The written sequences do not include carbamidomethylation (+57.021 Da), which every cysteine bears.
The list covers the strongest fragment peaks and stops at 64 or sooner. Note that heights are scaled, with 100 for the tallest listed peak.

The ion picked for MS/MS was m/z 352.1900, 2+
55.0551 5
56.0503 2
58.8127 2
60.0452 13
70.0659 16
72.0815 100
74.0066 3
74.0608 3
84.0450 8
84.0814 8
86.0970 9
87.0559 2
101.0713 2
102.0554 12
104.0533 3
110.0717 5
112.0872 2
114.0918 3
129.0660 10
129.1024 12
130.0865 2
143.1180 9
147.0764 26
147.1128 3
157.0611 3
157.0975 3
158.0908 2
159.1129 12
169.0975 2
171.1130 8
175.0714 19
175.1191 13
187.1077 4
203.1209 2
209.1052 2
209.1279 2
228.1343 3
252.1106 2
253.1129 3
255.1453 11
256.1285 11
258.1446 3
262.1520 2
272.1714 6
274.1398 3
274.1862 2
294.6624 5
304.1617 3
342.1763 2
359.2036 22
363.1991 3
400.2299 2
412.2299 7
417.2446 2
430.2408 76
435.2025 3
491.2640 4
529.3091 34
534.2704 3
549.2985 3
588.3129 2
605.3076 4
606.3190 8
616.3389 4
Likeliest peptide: SSVASPR
Posterior probability: 99%
Modified residues: none
Molecular formula: C28H50N10O11
Share of listed intensity explained: 73%
Bond coverage: 6 of 6
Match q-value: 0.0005
Neutral mass: 702.365 Da
Residues the ladder does not order: none
Ions assigned:
55.0551 5 n/a
56.0503 2 n/a
58.8127 2 n/a
60.0452 13 a1
70.0659 16 immonium P
72.0815 100 immonium V
74.0066 3 n/a
74.0608 3 n/a
84.0450 8 n/a
84.0814 8 n/a
86.0970 9 n/a
87.0559 2 n/a
101.0713 2 n/a
102.0554 12 n/a
104.0533 3 n/a
110.0717 5 n/a
112.0872 2 immonium R-NH3
114.0918 3 n/a
129.0660 10 n/a
129.1024 12 n/a
130.0865 2 n/a
143.1180 9 internal-VA-CO
147.0764 26 a2
147.1128 3 n/a
157.0611 3 b2-H2O
157.0975 3 n/a
158.0908 2 y1-NH3
159.1129 12 internal-SV-CO
169.0975 2 internal-SV-H2O
171.1130 8 internal-VA
175.0714 19 b2
175.1191 13 y1
187.1077 4 internal-SV
203.1209 2 n/a
209.1052 2 n/a
209.1279 2 n/a
228.1343 3 n/a
252.1106 2 n/a
253.1129 3 n/a
255.1453 11 y2-NH3
256.1285 11 b3-H2O
258.1446 3 internal-SVA
262.1520 2 n/a
272.1714 6 y2
274.1398 3 b3
274.1862 2 n/a
294.6624 5 n/a
304.1617 3 n/a
342.1763 2 y3-NH3
359.2036 22 y3
363.1991 3 n/a
400.2299 2 n/a
412.2299 7 y4-H2O
417.2446 2 n/a
430.2408 76 y4
435.2025 3 n/a
491.2640 4 n/a
529.3091 34 y5
534.2704 3 n/a
549.2985 3 n/a
588.3129 2 n/a
605.3076 4 n/a
606.3190 8 n/a
616.3389 4 y6

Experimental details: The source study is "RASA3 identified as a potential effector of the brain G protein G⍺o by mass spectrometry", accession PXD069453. Derived from Mus musculus. The sample: material: whole brain lysate immunoprecipitate; treatment: anti-Gαo IP, GDP; dose: 100 µM nucleotide; extract: gel plug in-gel tryptic digest. The protease here was trypsin. MS/MS on Q Exactive Plus, fragmentation by HCD.